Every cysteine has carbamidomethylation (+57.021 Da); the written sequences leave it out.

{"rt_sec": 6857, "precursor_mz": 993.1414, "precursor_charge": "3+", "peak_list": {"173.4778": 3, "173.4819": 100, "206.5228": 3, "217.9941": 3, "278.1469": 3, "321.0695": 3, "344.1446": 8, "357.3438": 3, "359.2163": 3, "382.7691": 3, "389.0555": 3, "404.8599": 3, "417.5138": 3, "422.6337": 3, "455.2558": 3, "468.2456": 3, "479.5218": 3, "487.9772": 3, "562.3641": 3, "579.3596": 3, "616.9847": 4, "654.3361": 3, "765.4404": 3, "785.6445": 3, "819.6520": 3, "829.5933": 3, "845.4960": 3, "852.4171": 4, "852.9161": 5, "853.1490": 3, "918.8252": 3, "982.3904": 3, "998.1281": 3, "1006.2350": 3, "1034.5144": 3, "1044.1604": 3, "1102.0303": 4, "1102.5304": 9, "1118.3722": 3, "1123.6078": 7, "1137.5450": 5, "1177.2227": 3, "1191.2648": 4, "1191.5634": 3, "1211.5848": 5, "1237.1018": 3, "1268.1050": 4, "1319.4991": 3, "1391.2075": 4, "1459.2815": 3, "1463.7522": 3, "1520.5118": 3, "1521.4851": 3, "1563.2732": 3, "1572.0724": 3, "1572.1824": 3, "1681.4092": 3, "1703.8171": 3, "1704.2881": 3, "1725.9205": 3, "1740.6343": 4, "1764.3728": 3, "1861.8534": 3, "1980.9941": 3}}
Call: IDDVNFADVDAVFCCLPHATTQEVIK 90%
PTMs: only the fixed ones; Elemental formula: C130H201N33O43S2; Precursor error: +0.9 ppm; Bonds covered: 6 of 25; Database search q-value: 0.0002; Protein match: Probable N-acetyl-gamma-glutamyl-phosphate reductase, chloroplastic (CHLRE_03g146187v5, A8J2X6); Taxon: Chlamydomonas reinhardtii; Precursor neutral mass: 2976.402 Da; Residues whose order the peaks leave open: I1-D3, N5-F6, D8-V12, F13-L16, P17-K26
Fragment matches:
- 1123.6078: y10
- 1703.8171: y14
- 852.4171: y14²⁺
- 1102.0303: y19²⁺
- 1137.5450: y20²⁺
- 1268.1050: y22²⁺
- 344.1446: b3
- 852.9161: y14²⁺ iso1
- 1102.5304: y19²⁺ iso1

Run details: The sample was sourced from Chlamydomonas reinhardtii. Conditions of this sample: material: soluble secretome of mating gametes; extract: SDS-PAGE gel slice, tryptic digest. Protease for the digest: trypsin. Measured on Orbitrap Fusion (HCD).